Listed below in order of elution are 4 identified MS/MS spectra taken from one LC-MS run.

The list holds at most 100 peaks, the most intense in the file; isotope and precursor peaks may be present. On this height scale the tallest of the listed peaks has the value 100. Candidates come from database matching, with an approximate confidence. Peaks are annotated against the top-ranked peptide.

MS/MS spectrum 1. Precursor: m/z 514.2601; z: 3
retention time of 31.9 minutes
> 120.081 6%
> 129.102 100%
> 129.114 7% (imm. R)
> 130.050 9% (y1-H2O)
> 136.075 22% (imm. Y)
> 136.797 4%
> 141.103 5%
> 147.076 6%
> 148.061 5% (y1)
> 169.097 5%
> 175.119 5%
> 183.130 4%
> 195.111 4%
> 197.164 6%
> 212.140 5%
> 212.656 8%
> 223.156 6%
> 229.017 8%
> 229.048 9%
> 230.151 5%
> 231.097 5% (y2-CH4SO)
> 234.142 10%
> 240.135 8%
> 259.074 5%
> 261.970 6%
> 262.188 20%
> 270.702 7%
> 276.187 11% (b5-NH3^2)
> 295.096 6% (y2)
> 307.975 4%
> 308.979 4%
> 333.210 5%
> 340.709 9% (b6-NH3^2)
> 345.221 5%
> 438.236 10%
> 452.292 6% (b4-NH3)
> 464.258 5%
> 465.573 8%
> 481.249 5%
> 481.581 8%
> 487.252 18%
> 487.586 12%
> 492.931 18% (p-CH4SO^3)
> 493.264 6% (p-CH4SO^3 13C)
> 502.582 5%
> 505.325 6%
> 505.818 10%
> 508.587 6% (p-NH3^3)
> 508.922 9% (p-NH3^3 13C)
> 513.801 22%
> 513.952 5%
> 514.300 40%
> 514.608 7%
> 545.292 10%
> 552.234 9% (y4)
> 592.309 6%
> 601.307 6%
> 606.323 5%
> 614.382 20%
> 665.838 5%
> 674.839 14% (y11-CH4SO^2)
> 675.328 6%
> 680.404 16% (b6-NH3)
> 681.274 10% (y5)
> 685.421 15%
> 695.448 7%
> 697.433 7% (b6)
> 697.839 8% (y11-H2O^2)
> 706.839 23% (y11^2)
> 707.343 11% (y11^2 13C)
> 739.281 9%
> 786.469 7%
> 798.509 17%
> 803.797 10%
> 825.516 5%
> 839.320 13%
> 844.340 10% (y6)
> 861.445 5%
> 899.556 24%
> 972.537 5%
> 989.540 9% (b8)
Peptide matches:
#1 KARIVEYEKEM(ox)E | high
PTMs: oxidation on M11; Molecular formula: C66H109N17O23S; Backbone bonds with an ion: 6 of 11; Species: Homo sapiens; Precursor neutral mass: 1539.758 Da; Residues the ladder does not order: A2-E6, K9-E10
Probable co-eluting peptide: KTIAPALVSK [z=2] - b2 230.15, y7 685.42, b7 695.45, y8 798.51, y9 899.56

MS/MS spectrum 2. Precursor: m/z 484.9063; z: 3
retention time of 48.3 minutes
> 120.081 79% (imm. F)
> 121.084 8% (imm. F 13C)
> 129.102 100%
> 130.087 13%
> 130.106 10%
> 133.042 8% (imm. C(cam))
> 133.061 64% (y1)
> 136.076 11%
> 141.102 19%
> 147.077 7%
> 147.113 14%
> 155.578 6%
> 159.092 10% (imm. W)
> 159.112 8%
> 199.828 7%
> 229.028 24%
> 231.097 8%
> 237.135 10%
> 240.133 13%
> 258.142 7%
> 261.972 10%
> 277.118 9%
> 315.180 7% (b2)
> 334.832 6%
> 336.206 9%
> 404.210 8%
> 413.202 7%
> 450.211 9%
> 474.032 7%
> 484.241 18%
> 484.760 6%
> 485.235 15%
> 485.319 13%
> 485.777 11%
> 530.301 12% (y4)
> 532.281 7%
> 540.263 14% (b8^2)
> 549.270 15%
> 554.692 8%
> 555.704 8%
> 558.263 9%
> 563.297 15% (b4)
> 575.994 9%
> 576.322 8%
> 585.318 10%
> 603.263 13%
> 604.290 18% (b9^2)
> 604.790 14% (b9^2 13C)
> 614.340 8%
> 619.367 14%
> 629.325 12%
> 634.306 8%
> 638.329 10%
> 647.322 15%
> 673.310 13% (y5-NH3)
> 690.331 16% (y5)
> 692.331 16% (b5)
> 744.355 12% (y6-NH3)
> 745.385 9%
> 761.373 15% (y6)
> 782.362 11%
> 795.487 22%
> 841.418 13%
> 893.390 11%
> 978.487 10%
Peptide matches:
#1 KWTFEAC(cam)RQIN | high
PTMs: carbamidomethylation on C7; Molecular formula: C64H97N19O18S; Backbone bonds with an ion: 8 of 10; Species: Homo sapiens; Precursor neutral mass: 1451.697 Da; Residues the ladder does not order: K1-W2, T3-F4

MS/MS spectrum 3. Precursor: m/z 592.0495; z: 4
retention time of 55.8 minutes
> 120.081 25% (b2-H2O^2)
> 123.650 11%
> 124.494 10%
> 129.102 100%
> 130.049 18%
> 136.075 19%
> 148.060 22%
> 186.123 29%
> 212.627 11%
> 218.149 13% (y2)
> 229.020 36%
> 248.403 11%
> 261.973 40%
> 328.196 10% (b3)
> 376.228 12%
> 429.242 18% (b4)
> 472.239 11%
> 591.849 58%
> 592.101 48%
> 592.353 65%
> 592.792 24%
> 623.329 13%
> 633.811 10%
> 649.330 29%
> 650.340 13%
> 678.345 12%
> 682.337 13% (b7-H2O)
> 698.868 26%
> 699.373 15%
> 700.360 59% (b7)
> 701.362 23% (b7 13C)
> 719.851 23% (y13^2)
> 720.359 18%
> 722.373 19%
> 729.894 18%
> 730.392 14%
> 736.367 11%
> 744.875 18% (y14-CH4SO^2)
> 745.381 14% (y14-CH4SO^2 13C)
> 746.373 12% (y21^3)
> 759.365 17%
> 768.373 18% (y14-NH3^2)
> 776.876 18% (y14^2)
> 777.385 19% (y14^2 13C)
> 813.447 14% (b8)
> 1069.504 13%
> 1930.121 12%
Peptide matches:
#1 KQATVGDINTERPGM(ox)LDFTGKA | fairly high
PTMs: oxidation on M15; Molecular formula: C100H165N29O35S; Backbone bonds with an ion: 7 of 21; Species: Homo sapiens; Precursor neutral mass: 2364.169 Da; Residues the ladder does not order: Q2-A3, V5-D7, T10-G20, K21-A22

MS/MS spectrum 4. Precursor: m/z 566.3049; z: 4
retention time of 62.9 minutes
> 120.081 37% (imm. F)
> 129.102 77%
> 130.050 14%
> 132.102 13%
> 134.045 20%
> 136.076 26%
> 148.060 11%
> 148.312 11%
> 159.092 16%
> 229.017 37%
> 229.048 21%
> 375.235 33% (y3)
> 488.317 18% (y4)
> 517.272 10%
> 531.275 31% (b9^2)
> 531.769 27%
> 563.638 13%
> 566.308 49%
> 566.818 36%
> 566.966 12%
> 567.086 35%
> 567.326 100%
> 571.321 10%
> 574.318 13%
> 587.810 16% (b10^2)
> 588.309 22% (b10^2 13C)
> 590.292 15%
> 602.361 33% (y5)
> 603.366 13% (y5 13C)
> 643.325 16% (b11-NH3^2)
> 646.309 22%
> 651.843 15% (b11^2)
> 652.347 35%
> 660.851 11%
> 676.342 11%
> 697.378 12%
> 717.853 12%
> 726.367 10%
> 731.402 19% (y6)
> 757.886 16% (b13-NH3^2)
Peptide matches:
#1 KALDDSRFQIQQTENIIRS | fairly high
PTMs: none; Molecular formula: C96H160N30O33; Backbone bonds with an ion: 7 of 18; Species: Homo sapiens; Precursor neutral mass: 2261.190 Da; Residues the ladder does not order: K1-Q9, Q12-T13, I17-S19

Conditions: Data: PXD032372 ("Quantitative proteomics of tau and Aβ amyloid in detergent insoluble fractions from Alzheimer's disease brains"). Organism of origin: Homo sapiens. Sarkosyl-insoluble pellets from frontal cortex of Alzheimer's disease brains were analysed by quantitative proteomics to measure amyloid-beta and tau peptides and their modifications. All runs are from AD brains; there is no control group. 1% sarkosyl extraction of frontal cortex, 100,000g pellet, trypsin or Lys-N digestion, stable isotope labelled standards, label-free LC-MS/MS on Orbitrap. Sample details: material: frontal cortex; clinical group: Alzheimer's disease. Enzymatic digestion was performed using Lys-N. The instrument in this experiment was Orbitrap Eclipse; ions were fragmented by HCD.